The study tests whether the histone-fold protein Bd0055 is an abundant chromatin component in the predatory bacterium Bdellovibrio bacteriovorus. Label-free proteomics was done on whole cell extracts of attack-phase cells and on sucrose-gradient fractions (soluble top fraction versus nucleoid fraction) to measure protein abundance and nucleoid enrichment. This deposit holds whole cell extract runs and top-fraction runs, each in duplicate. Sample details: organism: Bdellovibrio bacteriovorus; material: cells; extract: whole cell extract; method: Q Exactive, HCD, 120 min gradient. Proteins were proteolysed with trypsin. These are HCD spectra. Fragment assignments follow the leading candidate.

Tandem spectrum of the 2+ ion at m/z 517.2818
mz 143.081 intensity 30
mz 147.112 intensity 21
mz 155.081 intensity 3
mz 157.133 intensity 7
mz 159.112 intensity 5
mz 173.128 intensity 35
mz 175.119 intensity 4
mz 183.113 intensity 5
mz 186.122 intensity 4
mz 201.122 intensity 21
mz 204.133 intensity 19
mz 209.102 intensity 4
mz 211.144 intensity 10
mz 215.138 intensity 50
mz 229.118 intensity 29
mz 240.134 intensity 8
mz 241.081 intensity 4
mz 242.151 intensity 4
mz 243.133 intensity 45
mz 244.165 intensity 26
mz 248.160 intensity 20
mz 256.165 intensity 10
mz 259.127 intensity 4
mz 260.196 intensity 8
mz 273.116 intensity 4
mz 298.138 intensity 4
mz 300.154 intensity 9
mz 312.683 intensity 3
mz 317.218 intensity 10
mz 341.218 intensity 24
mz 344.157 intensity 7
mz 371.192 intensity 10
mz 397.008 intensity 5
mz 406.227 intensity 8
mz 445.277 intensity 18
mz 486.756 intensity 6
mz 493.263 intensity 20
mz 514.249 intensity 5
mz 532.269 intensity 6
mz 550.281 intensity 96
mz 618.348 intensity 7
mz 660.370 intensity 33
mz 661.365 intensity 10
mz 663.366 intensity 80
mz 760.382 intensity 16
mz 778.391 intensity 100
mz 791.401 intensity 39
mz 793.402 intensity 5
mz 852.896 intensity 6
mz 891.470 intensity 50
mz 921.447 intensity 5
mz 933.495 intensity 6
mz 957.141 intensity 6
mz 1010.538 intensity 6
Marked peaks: b(2) 143.08, y(1) 147.11, int(LD-CO) 201.12, int(LD) 229.12, y(2) 248.16, b(3) 256.17, int(ALD) 300.15, b(4) 371.19, y(4) 406.23, y(5) 493.26, y(6)-H2O 532.27, y(6) 550.28, y(7) 663.37, y(8)-H2O 760.38, y(8) 778.39, y(9) 891.47
Sequences that fit:
  AALDLGSGTTK [99%]
PTMs: none; Matched intensity: 54%; Bonds covered: 8 of 10; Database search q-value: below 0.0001; Species: Bdellovibrio bacteriovorus